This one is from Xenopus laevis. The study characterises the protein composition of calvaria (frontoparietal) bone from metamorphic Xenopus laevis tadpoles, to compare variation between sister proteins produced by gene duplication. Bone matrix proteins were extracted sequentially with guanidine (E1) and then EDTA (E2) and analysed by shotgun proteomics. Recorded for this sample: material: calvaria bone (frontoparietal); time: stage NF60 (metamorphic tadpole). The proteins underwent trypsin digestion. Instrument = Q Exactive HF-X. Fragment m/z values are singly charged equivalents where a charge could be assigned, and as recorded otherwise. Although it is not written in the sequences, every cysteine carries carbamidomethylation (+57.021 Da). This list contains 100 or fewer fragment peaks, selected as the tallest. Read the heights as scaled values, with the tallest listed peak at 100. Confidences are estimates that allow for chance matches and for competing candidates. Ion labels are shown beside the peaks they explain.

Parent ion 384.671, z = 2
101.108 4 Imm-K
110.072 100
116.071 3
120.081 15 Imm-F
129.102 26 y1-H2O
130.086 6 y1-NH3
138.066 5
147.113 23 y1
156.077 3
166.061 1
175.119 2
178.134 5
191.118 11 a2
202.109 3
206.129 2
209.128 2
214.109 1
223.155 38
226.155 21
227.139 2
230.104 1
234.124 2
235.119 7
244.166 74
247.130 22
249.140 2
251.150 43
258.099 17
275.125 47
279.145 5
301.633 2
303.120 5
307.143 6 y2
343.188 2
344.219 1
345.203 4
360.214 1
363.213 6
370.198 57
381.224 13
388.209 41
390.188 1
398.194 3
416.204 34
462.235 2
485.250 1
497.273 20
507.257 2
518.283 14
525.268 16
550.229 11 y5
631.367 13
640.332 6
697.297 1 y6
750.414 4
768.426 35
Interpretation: AFGADCK
ID confidence: medium, 75%
Neutral mass: 767.327 Da